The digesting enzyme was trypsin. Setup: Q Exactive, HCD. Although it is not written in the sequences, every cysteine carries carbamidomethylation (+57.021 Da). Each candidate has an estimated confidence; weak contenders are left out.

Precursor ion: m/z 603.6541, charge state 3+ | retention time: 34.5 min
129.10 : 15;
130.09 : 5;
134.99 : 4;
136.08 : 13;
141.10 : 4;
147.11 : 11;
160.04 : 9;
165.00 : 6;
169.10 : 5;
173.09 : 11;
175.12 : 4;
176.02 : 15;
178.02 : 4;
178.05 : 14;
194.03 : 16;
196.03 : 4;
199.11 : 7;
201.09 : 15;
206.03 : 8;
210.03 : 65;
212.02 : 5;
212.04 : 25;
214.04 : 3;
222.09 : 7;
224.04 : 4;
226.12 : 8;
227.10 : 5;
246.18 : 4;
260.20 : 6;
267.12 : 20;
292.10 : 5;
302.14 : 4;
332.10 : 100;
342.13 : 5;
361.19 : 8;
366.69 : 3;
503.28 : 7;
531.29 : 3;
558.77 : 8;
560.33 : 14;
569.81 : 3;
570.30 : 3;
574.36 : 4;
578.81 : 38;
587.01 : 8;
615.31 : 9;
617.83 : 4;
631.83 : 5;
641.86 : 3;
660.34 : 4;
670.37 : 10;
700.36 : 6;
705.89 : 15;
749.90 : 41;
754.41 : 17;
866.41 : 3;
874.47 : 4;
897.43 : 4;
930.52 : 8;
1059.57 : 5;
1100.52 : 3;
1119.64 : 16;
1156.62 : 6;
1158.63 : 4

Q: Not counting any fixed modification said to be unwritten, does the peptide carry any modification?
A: No modification to report.

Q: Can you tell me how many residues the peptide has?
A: The peptide has 16 residues.

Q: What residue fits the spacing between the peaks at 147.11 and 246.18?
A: The spacing of 99.07 matches valine (V), whose residue mass is 99.07.

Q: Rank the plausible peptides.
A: AETPAGYPCIRPIHVK, 99%

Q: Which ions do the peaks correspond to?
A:
129.10  y1-H2O
130.09  y1-NH3
136.08  imm Y
147.11  y1
173.09  a2
201.09  b2
226.12  PAG internal
246.18  y2
302.14  b3
503.28  y13+++
560.33  y9++
641.86  y10++
670.37  y11++
705.89  y12++
754.41  y13++
1119.64  y9